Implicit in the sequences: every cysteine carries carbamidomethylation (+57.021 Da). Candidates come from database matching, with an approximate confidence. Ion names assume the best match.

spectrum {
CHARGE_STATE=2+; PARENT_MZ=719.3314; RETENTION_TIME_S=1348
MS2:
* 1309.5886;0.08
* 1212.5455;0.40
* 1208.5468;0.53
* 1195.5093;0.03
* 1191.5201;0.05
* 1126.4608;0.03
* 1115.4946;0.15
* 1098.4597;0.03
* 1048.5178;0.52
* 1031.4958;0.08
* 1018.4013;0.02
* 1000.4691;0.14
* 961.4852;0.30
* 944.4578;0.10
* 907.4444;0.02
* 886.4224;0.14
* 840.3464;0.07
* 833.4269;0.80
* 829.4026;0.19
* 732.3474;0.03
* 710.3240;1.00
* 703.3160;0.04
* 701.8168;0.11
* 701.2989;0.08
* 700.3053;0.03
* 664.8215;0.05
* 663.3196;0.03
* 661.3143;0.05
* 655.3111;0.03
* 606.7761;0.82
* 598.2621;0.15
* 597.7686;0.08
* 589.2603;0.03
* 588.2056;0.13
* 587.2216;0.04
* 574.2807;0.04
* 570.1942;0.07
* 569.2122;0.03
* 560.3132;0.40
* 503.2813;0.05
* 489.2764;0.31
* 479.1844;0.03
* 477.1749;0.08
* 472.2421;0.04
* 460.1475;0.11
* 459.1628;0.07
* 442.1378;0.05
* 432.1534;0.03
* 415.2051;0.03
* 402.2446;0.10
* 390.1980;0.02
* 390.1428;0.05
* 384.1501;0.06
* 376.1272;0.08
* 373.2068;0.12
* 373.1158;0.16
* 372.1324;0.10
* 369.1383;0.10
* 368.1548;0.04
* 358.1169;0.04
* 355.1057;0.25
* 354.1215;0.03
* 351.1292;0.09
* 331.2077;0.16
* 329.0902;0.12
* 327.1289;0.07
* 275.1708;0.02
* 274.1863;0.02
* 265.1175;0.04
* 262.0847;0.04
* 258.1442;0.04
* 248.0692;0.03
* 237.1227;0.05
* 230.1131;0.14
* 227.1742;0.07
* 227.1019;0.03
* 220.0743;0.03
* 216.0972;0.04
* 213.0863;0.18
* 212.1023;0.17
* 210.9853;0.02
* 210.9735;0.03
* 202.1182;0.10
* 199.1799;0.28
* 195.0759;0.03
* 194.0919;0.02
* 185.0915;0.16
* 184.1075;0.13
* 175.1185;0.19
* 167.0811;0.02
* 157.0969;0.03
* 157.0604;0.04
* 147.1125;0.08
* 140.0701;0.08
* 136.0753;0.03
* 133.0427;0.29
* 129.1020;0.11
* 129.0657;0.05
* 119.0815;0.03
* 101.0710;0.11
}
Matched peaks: {"101.0710": "a1", "129.0657": "int. AG", "129.1020": "int. GV-CO", "133.0427": "imm(C(cam))", "157.0969": "int. GV", "175.1185": "y1", "202.1182": "a2", "212.1023": "b2-H2O", "213.0863": "b2-NH3", "216.0972": "int. SQ", "220.0743": "int. CS-CO", "230.1131": "b2", "248.0692": "int. CS", "262.0847": "int. TC", "274.1863": "y2", "331.2077": "y3", "358.1169": "int. CSQ-H2O", "372.1324": "b3-H2O", "373.1158": "b3-NH3", "376.1272": "int. CSQ", "390.1428": "b3", "402.2446": "y4", "459.1628": "b4-H2O", "460.1475": "b4-NH3", "477.1749": "b4", "489.2764": "y5", "560.3132": "y6", "587.2216": "b5-H2O", "588.2056": "b5-NH3", "700.3053": "b6-H2O", "703.3160": "y7-NH3", "710.3240": "precursor-H2O(2+)", "833.4269": "y8", "944.4578": "y9-NH3", "961.4852": "y9", "1018.4013": "b9-H2O", "1031.4958": "y10-NH3", "1048.5178": "y10", "1191.5201": "y11-NH3", "1208.5468": "y11", "1309.5886": "y12"}
Rank 1: QTCSQLCASAGVR
Estimated confidence: 99%
Theoretical neutral mass: 1436.6500 Da
Precursor error: -1.2 ppm
Intensity explained: 57%
Cleavages seen: 11 of 12
Source protein: Uncharacterized protein LOC116305687 (LOC116305687, A0A6P8IWL1)
Order not fixed by the main ion series: L6-C7
Another precursor seems to contribute: IIPDNGPASSNPEK, 2+, precursor 719.86. Ions: y1 147.1125, b2 227.1742, y3 373.2068, y5 574.2807, y6 661.3143, y7 732.3474, y8 829.4026, y9 886.4224, y10 1000.4691, y11 1115.4946, y12 1212.5455

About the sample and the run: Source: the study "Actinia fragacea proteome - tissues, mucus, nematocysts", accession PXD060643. The sample comes from Actinia fragacea. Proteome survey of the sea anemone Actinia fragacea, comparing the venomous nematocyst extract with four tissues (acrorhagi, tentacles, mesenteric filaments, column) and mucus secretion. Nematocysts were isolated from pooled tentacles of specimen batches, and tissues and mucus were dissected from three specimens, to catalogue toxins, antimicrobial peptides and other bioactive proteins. Sample details: material: nematocysts; extract: SDT buffer protein extract, trypsin digest. For digestion, trypsin was used. Spectra were acquired on Q Exactive HF.